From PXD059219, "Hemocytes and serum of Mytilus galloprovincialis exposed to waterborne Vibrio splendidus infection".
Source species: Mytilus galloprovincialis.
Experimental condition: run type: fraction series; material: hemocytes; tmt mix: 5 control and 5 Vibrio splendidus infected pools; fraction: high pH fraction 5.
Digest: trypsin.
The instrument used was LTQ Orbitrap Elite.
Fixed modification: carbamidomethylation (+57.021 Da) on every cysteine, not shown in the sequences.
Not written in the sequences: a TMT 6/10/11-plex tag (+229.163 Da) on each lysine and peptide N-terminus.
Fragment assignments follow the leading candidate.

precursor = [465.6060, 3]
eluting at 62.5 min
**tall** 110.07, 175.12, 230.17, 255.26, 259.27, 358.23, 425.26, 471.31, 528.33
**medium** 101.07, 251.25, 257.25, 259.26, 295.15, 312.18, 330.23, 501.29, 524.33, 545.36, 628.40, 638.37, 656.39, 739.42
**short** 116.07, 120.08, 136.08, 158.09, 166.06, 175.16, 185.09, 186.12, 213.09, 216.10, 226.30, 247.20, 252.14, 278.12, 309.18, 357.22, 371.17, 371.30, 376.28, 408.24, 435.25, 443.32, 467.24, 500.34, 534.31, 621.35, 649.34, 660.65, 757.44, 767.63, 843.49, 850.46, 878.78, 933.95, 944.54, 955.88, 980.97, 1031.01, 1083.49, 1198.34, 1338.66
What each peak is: y1 +R = 175.12, y2 +H = 312.18, y3 +L = 425.26, y4 +V = 524.33, y5 +N = 638.37, y6 +T = 739.42, b1 +Q = 358.23, b2 +L = 471.31, b3 +G = 528.33, b4 +Q = 656.39, b5 +T = 757.44, y1-NH3 = 158.09, y2-NH3 = 295.15, y3-NH3 = 408.24, y5-NH3 = 621.35, y7-NH3 = 850.46, a1 = 330.23, a2 = 443.32, a3 = 500.34, a4 = 628.40, internal TN = 216.10, immonium Q = 101.07, immonium H = 110.07, cleaved tag = 230.17
Call: QLGQTNVLHR (firm, 99%)
Precursor mass error: -2.2 ppm
Share of listed intensity explained: 67%
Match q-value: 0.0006
Source protein: Tyrosine-protein kinase shark (MGAL_10B045549, A0A8B6FTS3)
Position in protein: 157-166
Species: Mytilus galloprovincialis
Order not shown by the fragments: none